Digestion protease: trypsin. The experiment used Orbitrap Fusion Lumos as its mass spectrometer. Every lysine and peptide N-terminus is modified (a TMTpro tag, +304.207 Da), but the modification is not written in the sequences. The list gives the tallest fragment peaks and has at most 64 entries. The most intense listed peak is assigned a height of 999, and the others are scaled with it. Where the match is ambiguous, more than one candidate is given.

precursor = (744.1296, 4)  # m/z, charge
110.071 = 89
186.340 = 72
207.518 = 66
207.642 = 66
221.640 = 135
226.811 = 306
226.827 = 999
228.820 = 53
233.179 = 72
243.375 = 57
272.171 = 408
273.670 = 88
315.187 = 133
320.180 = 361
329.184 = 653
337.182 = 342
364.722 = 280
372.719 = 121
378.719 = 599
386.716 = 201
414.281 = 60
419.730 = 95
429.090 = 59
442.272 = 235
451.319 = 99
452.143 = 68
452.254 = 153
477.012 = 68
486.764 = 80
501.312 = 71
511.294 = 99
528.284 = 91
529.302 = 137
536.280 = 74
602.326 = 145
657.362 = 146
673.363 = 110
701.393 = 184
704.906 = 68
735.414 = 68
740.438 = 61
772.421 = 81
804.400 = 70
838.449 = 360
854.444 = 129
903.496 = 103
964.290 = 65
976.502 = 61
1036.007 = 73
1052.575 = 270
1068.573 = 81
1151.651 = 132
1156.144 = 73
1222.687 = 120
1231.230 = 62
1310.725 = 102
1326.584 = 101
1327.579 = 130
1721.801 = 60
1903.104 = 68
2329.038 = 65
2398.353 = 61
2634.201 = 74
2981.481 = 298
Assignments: -
Shortlist: no confident match
Measured neutral mass: 2972.489 Da